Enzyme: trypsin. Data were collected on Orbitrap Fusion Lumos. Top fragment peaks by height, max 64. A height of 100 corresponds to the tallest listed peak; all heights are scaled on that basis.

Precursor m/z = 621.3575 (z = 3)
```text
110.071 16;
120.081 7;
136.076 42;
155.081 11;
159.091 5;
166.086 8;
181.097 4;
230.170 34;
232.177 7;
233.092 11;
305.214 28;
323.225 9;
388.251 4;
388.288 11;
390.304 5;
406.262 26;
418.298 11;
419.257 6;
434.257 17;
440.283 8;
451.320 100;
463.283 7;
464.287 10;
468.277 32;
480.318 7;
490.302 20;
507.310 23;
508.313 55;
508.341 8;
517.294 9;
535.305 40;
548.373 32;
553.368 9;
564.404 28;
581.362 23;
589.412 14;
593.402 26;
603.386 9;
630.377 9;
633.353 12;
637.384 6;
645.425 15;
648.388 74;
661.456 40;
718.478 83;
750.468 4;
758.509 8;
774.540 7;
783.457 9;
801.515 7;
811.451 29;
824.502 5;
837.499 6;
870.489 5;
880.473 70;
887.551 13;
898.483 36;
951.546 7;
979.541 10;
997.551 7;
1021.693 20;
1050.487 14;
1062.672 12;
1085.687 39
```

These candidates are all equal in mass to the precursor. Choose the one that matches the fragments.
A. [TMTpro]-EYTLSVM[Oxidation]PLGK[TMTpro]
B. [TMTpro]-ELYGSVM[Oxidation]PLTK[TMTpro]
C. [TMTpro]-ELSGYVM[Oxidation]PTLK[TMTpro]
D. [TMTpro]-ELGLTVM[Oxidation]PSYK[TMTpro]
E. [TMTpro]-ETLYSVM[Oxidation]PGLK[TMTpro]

E
Matching b and y ions: 7 for A, 2 for B, 3 for C, 2 for D and 9 for E.

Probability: 0.98
Annotated peaks:
imm(Y)	136.08
int. PG	155.08
cleaved tag	305.21
a1	406.26
b1	434.26
y1	451.32
a2	507.31
b2-H2O	517.29
b2	535.31
y2	564.40
b3-H2O	630.38
b3	648.39
y4	718.48
a4	783.46
y5-CH4SO	801.52
b4	811.45
a5	870.49
b5-H2O	880.47
b5	898.48
b6-H2O	979.54
b6	997.55